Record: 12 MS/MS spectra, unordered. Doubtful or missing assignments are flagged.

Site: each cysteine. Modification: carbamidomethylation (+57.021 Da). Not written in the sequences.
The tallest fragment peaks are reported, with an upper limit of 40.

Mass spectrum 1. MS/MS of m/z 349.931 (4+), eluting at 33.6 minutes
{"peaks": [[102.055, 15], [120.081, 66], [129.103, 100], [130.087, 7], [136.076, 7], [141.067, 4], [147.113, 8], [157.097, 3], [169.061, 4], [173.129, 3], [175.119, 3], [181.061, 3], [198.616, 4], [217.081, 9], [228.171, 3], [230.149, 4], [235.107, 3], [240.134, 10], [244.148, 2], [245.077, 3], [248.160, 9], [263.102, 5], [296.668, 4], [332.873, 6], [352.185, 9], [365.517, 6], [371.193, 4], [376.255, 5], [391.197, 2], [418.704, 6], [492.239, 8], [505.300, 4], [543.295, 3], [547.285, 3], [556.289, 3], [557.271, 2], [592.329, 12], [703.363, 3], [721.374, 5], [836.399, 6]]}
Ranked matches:
#1 EGVKFDESEKTK - 99%
PTMs: none; Formula: C60H97N15O23; Theoretical neutral mass: 1395.6882 Da
Ions assigned:
a1+: 102.06
imm. F: 120.08
y1-H2O+: 129.10
y1-NH3+: 130.09
y1+: 147.11
int(GV): 157.10
b2-H2O+: 169.06
b4-H2O++: 198.62
int(ES): 217.08
int(VK): 228.17
y2-H2O+: 230.15
int(FD-CO): 235.11
y4-H2O++: 244.15
int(DE): 245.08
y2+: 248.16
int(FD): 263.10
y5++: 296.67
y6-H2O++: 352.19
y9+++: 371.19
y3+: 376.26
int(KFD): 391.20
y7++: 418.70
y8++: 492.24
y4+: 505.30
b5-H2O+: 543.30
y9-H2O++: 547.29
y9++: 556.29
y5+: 592.33
y6-H2O+: 703.36
y6+: 721.37
y7+: 836.40

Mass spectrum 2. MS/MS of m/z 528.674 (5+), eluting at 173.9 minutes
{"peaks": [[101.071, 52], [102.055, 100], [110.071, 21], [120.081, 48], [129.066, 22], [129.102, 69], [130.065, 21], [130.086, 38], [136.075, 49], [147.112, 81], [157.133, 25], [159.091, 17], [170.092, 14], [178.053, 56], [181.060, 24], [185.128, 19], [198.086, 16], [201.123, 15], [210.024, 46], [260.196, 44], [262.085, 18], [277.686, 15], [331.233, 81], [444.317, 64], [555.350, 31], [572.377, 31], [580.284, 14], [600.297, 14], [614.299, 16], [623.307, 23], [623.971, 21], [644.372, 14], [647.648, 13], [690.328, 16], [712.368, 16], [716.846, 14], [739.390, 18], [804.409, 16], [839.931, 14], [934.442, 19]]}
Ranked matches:
#1 NM[Oxidation]EQTIKDLQHRLDEAEQIALK - 90%
PTMs: oxidation on M2; Formula: C111H187N33O39S; Theoretical neutral mass: 2638.3385 Da
Ions assigned:
imm. Q: 101.07
imm. E: 102.06
imm. H: 110.07
y1-H2O+: 129.10
y1-NH3+: 130.09
y1+: 147.11
b2-CH4SO+: 198.09
y2+: 260.20
b2+: 262.09
y3+: 331.23
y4+: 444.32
y5-NH3+: 555.35
y5+: 572.38
b14+++: 580.28
b15+++: 623.31
b15++: 934.44

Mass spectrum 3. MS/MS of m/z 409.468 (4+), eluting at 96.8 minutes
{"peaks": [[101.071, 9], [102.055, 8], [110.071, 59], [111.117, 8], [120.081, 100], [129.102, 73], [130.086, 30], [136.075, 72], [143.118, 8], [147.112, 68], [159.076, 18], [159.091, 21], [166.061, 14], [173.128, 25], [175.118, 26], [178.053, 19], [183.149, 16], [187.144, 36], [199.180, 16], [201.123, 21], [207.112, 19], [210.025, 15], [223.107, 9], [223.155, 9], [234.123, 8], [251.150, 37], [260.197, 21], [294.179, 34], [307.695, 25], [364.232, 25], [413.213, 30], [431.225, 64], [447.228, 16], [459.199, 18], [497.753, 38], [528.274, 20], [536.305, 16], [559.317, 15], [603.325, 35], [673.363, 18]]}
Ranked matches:
#1 KTGGSPITGYHLEFK - 50%
#2 KTGGSPITGYHIEFK - 50%
The I/L forms fit the peaks equally well.
Ions assigned under the best match:
imm. E: 102.06
imm. H: 110.07
imm. F: 120.08
y1-H2O+: 129.10
y1-NH3+: 130.09
imm. Y: 136.08
y1+: 147.11
int(TG): 159.08
b5-H2O++: 207.11
int(HL-CO): 223.16
int(HL): 251.15
y2+: 294.18
b5-H2O+: 413.21
b5+: 431.23
y7++: 447.23
int(TGYH): 459.20
y8++: 497.75
b6+: 528.27
y4+: 536.31
y5+: 673.36

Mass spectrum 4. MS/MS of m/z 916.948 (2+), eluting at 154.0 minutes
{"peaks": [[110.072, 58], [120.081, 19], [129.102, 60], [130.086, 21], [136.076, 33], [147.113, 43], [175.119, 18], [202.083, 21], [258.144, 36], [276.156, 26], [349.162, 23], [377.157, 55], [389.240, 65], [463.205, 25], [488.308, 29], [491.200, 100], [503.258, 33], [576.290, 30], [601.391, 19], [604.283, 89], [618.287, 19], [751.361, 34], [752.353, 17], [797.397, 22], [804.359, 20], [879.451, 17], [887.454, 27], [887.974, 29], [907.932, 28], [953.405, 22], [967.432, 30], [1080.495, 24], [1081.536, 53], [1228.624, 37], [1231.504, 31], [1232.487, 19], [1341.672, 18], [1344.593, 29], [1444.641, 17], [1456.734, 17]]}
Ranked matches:
#1 RERYM[Oxidation]DSYDIVLEK - 90%
PTMs: oxidation on M5; Formula: C79H125N21O27S; Theoretical neutral mass: 1831.8774 Da
Ions assigned:
y1-H2O+: 129.10
y1-NH3+: 130.09
imm. Y: 136.08
y1+: 147.11
y2-H2O+: 258.14
y2+: 276.16
y3+: 389.24
y4+: 488.31
y5+: 601.39
b5+: 752.35
precursor-H2O++: 907.93
y9+: 1081.54
b9+: 1232.49
b11+: 1444.64

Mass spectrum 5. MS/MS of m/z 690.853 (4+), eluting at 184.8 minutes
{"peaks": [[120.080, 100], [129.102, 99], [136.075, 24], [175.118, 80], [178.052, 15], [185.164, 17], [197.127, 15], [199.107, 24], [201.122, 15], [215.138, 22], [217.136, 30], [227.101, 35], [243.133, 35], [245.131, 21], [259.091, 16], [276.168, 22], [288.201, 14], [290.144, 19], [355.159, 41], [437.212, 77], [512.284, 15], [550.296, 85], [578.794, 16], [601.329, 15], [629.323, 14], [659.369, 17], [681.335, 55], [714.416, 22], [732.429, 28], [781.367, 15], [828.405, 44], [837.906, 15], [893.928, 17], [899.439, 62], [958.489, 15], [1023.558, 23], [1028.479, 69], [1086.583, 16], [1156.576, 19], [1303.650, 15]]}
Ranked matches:
#1 IKIEFTPEQIEEFKEAFMLFDR - 98%
PTMs: none; Formula: C129H194N28O37S; Theoretical neutral mass: 2759.3880 Da; Source protein: Myosin light chain 3 (MYL3, P08590)
Ions assigned:
imm. F: 120.08
y1+: 175.12
int(TP): 199.11
int(IE-CO): 215.14
int(ML-CO): 217.14
int(PE): 227.10
int(IE): 243.13
int(ML): 245.13
int(EE): 259.09
int(FK): 276.17
y2+: 290.14
int(PEQ): 355.16
y3+: 437.21
y4+: 550.30
y9++: 578.79
y5+: 681.34
b6-H2O+: 714.42
b6+: 732.43
y12++: 781.37
y6+: 828.41
y13++: 837.91
y7+: 899.44
b16-NH3++: 958.49
y8+: 1028.48
b9+: 1086.58
y9+: 1156.58
y10+: 1303.65

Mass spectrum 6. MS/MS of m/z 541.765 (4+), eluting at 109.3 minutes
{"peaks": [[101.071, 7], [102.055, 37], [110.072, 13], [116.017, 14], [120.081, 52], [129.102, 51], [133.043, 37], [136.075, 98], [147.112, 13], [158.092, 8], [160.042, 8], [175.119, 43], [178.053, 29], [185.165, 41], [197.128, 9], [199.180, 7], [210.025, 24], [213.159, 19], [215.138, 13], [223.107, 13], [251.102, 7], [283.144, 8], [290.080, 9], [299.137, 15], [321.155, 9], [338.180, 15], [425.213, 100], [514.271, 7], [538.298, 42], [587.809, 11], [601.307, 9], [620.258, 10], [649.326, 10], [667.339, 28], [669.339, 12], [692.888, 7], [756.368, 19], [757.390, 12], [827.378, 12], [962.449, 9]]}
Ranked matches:
#1 LVKEDKDAQFYCELSYR - 99%
PTMs: only the fixed ones; Formula: C96H146N24O31S; Theoretical neutral mass: 2163.0307 Da; Source protein: Cell surface glycoprotein MUC18 (Mcam, Q8R2Y2)
Ions assigned:
imm. Q: 101.07
imm. E: 102.06
imm. F: 120.08
imm. C(cam): 133.04
imm. Y: 136.08
y1-NH3+: 158.09
y1+: 175.12
a2+: 185.17
b2+: 213.16
int(SY-CO): 223.11
int(SY): 251.10
int(CE): 290.08
y2-NH3+: 321.16
y2+: 338.18
y3+: 425.21
b9++: 514.27
y4+: 538.30
b10++: 587.81
y5-H2O+: 649.33
y5+: 667.34
b11++: 669.34
y6+: 827.38

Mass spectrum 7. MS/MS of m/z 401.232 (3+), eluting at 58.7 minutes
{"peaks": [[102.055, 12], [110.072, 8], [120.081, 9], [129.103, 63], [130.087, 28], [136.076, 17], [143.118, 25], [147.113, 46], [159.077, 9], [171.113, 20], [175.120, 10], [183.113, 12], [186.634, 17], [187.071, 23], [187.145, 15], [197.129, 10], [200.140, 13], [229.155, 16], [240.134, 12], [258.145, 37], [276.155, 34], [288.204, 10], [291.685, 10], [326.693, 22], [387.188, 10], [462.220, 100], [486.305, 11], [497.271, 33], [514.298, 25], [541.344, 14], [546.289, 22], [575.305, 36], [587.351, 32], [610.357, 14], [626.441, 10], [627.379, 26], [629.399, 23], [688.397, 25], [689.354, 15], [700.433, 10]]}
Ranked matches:
#1 KATVNLLGEEK - 99%
PTMs: none; Formula: C52H92N14O18; Theoretical neutral mass: 1200.6714 Da; Source protein: Receptor expression-enhancing protein 5 (REEP5, Q00765)
Ions assigned:
imm. E: 102.06
y1-H2O+: 129.10
y1-NH3+: 130.09
int(LG-CO): 143.12
y1+: 147.11
int(GE-CO): 159.08
int(LG): 171.11
b2-NH3+: 183.11
int(GE): 187.07
b2+: 200.14
y2-H2O+: 258.15
y2+: 276.16
y3-H2O+: 387.19
y4+: 462.22
a5+: 486.31
b5-NH3+: 497.27
b5+: 514.30
y5+: 575.31
b6-NH3+: 610.36
b6+: 627.38

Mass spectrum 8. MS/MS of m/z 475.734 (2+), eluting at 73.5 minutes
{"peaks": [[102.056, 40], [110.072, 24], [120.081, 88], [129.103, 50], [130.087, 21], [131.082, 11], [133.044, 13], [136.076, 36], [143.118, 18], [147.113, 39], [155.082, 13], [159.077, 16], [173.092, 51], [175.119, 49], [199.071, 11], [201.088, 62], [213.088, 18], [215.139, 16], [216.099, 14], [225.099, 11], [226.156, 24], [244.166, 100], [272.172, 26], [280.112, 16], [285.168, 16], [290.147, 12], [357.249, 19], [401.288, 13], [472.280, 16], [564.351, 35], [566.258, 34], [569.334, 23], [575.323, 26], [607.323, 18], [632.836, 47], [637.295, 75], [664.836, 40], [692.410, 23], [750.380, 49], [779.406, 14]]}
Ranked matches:
#1 AEIAFEDR - 99%
PTMs: none; Formula: C41H63N11O15; Theoretical neutral mass: 949.4505 Da
Ions assigned:
imm. E: 102.06
imm. F: 120.08
a2+: 173.09
y1+: 175.12
b2+: 201.09
y2+: 290.15
y4+: 566.26
y5+: 637.30
y6+: 750.38

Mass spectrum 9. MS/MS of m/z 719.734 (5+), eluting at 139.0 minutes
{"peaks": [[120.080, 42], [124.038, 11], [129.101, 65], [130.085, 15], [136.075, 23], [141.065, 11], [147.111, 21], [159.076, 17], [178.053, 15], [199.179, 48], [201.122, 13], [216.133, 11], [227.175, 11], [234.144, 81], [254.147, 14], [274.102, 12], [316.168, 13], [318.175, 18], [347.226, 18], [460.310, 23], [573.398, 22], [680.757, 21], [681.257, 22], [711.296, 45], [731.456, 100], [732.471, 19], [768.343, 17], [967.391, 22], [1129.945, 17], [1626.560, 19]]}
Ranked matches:
#1 KECEHCDCLQGFQLTHSLGGGTGSGM[Oxidation]GTLLISK - 60%
#2 another sequence or form - 40%
Ions assigned:
imm. F: 120.08
y1-H2O+: 129.10
y1-NH3+: 130.09
int(GT-H2O): 141.07
y1+: 147.11
int(GT): 159.08
int(LL-CO): 199.18
int(SL): 201.12
y2-H2O+: 216.13
int(LL): 227.18
y2+: 234.14
y3+: 347.23
y4+: 460.31
y5+: 573.40
b10++: 680.76
b10++ iso1: 681.26
y7+: 731.46

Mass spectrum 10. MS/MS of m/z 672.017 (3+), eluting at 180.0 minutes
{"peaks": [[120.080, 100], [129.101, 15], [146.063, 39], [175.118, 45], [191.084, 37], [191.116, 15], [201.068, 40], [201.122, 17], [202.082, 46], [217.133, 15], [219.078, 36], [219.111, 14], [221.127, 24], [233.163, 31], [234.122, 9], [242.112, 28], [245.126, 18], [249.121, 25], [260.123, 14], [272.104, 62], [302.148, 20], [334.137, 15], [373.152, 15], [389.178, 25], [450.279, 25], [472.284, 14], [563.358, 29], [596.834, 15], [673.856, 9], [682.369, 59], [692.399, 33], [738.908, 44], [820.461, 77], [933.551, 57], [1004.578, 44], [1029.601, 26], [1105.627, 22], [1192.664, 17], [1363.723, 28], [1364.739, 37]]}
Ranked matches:
#1 MSATFIGNSTAIQELFKR - 98%
PTMs: none; Formula: C89H144N24O27S; Theoretical neutral mass: 2013.0353 Da
Ions assigned:
imm. F: 120.08
y1+: 175.12
a2+: 191.08
b2-H2O+: 201.07
int(NS): 202.08
y3-NH3++: 217.13
b2+: 219.08
int(TF-CO): 221.13
int(SAT-H2O): 242.11
int(TF): 249.12
int(SAT): 260.12
b3-H2O+: 272.10
b4-H2O+: 373.15
y3+: 450.28
y4+: 563.36
y10++: 596.83
y12-NH3++: 673.86
y12++: 682.37
y5+: 692.40
y13++: 738.91
y6+: 820.46
y7+: 933.55
y8+: 1004.58
y9+: 1105.63
y10+: 1192.66
y12+: 1363.72

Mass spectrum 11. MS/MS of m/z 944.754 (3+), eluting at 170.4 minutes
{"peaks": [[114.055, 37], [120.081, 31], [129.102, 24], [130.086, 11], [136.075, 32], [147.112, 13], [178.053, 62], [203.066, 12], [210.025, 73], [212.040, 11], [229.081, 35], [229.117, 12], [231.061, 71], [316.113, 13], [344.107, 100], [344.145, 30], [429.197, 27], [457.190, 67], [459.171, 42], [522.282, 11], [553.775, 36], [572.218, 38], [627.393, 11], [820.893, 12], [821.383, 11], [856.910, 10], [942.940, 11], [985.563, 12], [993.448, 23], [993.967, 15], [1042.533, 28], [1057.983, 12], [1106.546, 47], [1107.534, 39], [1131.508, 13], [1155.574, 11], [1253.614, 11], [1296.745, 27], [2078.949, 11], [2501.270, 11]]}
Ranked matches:
#1 [Acetyl]-ADDLDFETGDAGASATFPM[Oxidation]QCSALRK - 90%
PTMs: acetylation on the N-terminus and oxidation on M19; Formula: C118H182N32O45S2; Theoretical neutral mass: 2831.2378 Da
Ions assigned:
b1+: 114.06
imm. F: 120.08
y1-H2O+: 129.10
y1-NH3+: 130.09
y1+: 147.11
int(DD-CO): 203.07
b2+: 229.08
int(DL): 229.12
int(DD): 231.06
a3+: 316.11
b3+: 344.11
int(DDL): 344.15
a4+: 429.20
b4+: 457.19
int(DDLD): 459.17
y9++: 553.78
b5+: 572.22
y15++: 820.89
y9+: 1106.55
y10+: 1253.61

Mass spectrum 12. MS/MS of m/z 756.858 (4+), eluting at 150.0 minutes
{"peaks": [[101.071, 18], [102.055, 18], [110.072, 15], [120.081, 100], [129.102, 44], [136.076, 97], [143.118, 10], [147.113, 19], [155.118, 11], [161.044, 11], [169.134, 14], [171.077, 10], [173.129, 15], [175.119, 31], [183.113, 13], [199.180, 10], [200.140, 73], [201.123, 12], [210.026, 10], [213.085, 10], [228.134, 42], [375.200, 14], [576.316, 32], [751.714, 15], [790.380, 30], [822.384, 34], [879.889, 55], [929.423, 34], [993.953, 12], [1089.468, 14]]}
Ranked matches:
#1 NIFLQYASTEVDGERYM[Oxidation]TPEDFVQR - 90%
PTMs: oxidation on M17; Formula: C133H198N34O45S; Theoretical neutral mass: 3023.3971 Da; Source protein: Electrogenic aspartate/glutamate antiporter SLC25A12, mitochondrial (SLC25A12, O75746)
Ions assigned:
imm. Q: 101.07
imm. E: 102.06
imm. F: 120.08
imm. Y: 136.08
y1+: 175.12
a2+: 200.14
b2+: 228.13
b3+: 375.20
y13-CH4SO++: 790.38
y13++: 822.38
y14++: 879.89
y15++: 929.42
y16++: 993.95

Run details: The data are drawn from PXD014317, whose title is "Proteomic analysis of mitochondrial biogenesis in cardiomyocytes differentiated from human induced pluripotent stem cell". The study covers Homo sapiens and Mus musculus. The digesting enzyme was trypsin. MS instrument: Q Exactive.